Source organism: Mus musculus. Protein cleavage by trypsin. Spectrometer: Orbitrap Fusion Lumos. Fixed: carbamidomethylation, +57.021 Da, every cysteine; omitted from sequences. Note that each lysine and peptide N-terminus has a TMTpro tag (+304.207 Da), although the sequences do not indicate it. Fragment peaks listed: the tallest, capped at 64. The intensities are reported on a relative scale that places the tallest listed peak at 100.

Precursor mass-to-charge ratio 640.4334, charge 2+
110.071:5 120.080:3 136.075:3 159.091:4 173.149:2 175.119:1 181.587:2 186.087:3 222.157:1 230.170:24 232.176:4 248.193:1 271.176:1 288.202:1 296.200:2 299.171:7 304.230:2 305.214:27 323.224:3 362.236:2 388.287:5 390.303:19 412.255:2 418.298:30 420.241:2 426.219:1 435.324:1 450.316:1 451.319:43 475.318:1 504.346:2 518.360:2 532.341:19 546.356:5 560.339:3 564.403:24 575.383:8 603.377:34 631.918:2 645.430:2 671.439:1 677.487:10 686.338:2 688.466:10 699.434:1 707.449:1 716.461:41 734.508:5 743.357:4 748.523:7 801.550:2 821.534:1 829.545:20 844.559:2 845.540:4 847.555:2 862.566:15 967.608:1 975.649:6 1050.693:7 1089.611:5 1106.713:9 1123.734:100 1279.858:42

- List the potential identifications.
  LGAGLIK
Match confidence: near certain
Runners-up: none

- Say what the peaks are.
  * 451.32 = y1
* 564.40 = y2
* 677.49 = y3
* 734.51 = y4
* 862.57 = y6
* 418.30 = b1
* 475.32 = b2
* 546.36 = b3
* 603.38 = b4
* 716.46 = b5
* 829.55 = b6
* 845.54 = y6-NH3
* 390.30 = a1
* 518.36 = a3
* 575.38 = a4
* 688.47 = a5
* 801.55 = a6
* 631.92 = prec-NH3(2+)
* 1279.86 = prec
* 186.09 = internal GAG
* 299.17 = internal GAGL
* 305.21 = cleaved tag

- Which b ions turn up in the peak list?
  b1, b2, b3, b4, b5 and b6.

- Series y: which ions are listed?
  y1, y2, y3, y4 and y6.